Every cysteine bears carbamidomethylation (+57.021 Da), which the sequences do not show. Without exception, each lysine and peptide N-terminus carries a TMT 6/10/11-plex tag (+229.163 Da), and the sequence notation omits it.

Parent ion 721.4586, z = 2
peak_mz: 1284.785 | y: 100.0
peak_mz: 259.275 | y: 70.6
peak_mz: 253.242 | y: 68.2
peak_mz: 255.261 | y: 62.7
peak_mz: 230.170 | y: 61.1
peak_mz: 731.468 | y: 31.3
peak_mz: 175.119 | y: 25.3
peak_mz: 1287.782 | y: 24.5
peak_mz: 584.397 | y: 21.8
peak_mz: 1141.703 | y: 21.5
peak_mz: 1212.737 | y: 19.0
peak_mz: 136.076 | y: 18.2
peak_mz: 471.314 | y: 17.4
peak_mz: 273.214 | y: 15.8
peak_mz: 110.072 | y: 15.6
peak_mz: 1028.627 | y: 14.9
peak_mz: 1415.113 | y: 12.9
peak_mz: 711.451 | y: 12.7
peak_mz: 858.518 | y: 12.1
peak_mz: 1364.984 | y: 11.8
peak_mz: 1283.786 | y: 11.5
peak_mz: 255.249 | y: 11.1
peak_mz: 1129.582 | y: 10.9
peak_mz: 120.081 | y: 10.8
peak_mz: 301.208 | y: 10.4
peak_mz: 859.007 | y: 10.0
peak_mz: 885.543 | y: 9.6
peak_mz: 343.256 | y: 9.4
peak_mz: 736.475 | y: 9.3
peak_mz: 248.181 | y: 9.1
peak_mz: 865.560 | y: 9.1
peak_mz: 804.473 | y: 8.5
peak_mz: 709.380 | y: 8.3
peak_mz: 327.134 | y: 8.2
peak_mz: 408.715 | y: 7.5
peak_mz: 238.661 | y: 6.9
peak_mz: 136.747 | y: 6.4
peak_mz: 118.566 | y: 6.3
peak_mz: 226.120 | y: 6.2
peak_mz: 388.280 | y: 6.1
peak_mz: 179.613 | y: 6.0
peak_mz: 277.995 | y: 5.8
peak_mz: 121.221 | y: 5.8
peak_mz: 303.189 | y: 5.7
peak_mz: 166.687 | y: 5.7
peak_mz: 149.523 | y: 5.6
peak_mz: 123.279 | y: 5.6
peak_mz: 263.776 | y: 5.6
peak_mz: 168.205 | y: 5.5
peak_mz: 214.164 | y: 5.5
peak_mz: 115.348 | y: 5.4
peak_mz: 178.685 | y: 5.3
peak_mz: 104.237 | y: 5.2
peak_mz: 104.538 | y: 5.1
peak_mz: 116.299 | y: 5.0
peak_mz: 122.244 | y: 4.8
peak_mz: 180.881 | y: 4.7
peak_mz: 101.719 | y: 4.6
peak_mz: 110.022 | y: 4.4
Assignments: {"y1+ +R": 175.12, "y7+": 711.45, "y8+ +F": 858.52, "y10+ +GI": 1028.63, "y11+ +L": 1141.70, "b1+ +A": 301.21, "b3+ +LG": 471.31, "b4+ +I": 584.40, "b5+ +F": 731.47, "b7+ +PG": 885.54, "a1+": 273.21, "internal PGA": 226.12, "immonium F": 120.08, "tag ion": 230.17}
Call: ALGIFPGAVVLR
Probability: 99%
Could also be: none in contention
Elemental formula: C66[13C]4H117N16[15N]O15 | Monoisotopic mass: 1440.9020 Da | Mass error: +0.5 ppm | Explained intensity: 30% | Neutral mass: 1440.903 Da

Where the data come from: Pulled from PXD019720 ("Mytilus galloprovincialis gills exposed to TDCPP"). Sample organism: Mytilus galloprovincialis. Conditions of this sample: run type: fraction series; material: gills; mixed conditions: control, solvent control (acetone) and TDCPP 10 µg/L at 7 and 28 days; extract: high pH reversed-phase peptide fraction; fraction: fraction 8. For digestion, trypsin was used. Instrument = LTQ Orbitrap Elite.